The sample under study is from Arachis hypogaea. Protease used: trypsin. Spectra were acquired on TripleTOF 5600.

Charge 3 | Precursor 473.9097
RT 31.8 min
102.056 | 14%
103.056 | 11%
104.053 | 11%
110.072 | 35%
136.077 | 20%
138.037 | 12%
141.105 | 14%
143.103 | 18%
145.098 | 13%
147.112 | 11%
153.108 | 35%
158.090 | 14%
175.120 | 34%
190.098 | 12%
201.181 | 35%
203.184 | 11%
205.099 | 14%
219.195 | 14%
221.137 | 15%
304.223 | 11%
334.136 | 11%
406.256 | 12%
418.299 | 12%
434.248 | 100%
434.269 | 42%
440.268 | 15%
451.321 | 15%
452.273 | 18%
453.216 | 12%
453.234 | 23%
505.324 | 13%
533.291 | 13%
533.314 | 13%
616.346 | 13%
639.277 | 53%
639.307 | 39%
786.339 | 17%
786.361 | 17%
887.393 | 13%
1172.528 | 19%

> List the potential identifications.
[iTRAQ8plex]-EVTFGEMFR
Estimated confidence: 0.99

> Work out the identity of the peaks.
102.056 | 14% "?"
103.056 | 11% "?"
104.053 | 11% "immonium M"
110.072 | 35% "?"
136.077 | 20% "?"
138.037 | 12% "?"
141.105 | 14% "?"
143.103 | 18% "?"
145.098 | 13% "?"
147.112 | 11% "?"
153.108 | 35% "?"
158.090 | 14% "y1-NH3"
175.120 | 34% "y1"
190.098 | 12% "?"
201.181 | 35% "?"
203.184 | 11% "?"
205.099 | 14% "?"
219.195 | 14% "?"
221.137 | 15% "?"
304.223 | 11% "?"
334.136 | 11% "FGE internal"
406.256 | 12% "a1"
418.299 | 12% "?"
434.248 | 100% "b1"
434.269 | 42% "?"
440.268 | 15% "?"
451.321 | 15% "?"
452.273 | 18% "?"
453.216 | 12% "?"
453.234 | 23% "y3"
505.324 | 13% "a2"
533.291 | 13% "?"
533.314 | 13% "b2"
616.346 | 13% "b3-H2O"
639.277 | 53% "y5"
639.307 | 39% "?"
786.339 | 17% "?"
786.361 | 17% "y6"
887.393 | 13% "y7"
1172.528 | 19% "?"

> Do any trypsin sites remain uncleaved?
No site was missed.

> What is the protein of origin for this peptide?
Major facilitator superfamily (MFS) profile domain-containing protein (Ahy_A03g016135, A0A445E2E2), residues 289 to 297; it is shared, with other genes numbering 1.

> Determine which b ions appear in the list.
b1 and b2.